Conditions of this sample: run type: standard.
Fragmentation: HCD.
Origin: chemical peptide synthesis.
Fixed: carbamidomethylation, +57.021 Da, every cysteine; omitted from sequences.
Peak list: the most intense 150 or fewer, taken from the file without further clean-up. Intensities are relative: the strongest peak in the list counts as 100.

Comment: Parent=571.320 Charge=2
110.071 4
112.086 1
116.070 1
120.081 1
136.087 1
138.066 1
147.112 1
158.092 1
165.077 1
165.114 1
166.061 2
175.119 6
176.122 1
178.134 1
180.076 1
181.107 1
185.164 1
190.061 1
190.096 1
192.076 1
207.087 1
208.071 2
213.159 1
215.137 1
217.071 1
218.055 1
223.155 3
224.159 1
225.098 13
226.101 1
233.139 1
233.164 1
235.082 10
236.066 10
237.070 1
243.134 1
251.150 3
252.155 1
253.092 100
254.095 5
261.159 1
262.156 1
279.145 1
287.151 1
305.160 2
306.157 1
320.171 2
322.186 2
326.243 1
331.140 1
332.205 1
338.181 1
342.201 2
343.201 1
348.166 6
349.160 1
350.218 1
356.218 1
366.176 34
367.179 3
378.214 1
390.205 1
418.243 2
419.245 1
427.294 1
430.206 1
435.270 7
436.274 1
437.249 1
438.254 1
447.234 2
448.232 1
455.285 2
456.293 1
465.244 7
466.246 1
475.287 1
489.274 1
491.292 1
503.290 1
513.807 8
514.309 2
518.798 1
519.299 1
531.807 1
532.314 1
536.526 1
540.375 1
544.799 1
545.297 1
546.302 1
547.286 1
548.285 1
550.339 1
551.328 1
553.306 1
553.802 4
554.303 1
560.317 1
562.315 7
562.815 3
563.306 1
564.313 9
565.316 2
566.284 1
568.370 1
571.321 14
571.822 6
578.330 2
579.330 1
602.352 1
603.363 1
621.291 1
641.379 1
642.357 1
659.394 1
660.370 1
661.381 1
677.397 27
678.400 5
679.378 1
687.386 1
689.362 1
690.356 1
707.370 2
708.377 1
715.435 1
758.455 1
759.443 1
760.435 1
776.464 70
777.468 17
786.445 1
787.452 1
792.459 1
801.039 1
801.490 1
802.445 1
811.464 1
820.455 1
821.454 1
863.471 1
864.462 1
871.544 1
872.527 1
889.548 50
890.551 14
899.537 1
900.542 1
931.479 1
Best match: DHIVLELFR, secure
Modifications: none; Theoretical neutral mass: 1140.6291 Da; Share of listed intensity explained: 92%; Observed mass: 1140.625 Da
Peaks accounted for: imm H at 110.07; imm R-NH3 at 112.09; imm F at 120.08; y1-NH3 at 158.09; y1 at 175.12; y1+i at 176.12; internal IV-CO at 185.16; internal IV at 213.16; internal LE-CO at 215.14; internal HI-CO at 223.16; internal HI-CO+i at 224.16; a2 at 225.10; a2+i at 226.10; internal LF-CO at 233.16; b2-H2O at 235.08; internal LE at 243.13; internal HI at 251.15; internal HI+i at 252.16; b2 at 253.09; b2+i at 254.10; internal LF at 261.16; y2-NH3 at 305.16; y2 at 322.19; internal IVL at 326.24; a3 at 338.18; internal VLE at 342.20; b3-H2O at 348.17; internal HIV at 350.22; internal LEL at 356.22; b3 at 366.18; b3+i at 367.18; y3-NH3 at 418.24; y3-NH3+i at 419.25; y3 at 435.27; y3+i at 436.27; a4 at 437.25; a4+i at 438.25; b4-H2O at 447.23; internal IVLE at 455.29; b4 at 465.24; b4+i at 466.25; y8^2 at 513.81; y8^2+i at 514.31; y4-H2O at 546.30; y4-NH3 at 547.29; y4-NH3+i at 548.29; b5-H2O at 560.32; precursor-H2O^2 at 562.32; precursor-H2O^2+i at 562.82; y4 at 564.31; y4+i at 565.32; precursor^2 at 571.32; precursor^2+i at 571.82; b5 at 578.33; b5+i at 579.33; y5-NH3 at 660.37; y5 at 677.40; y5+i at 678.40; a6 at 679.38; b6-H2O at 689.36; b6 at 707.37; b6+i at 708.38; y6-H2O at 758.46; y6-NH3 at 759.44; y6 at 776.46; y6+i at 777.47; a7 at 792.46; b7-H2O at 802.45; b7 at 820.46; b7+i at 821.45; y7-H2O at 871.54; y7-NH3 at 872.53; y7 at 889.55; y7+i at 890.55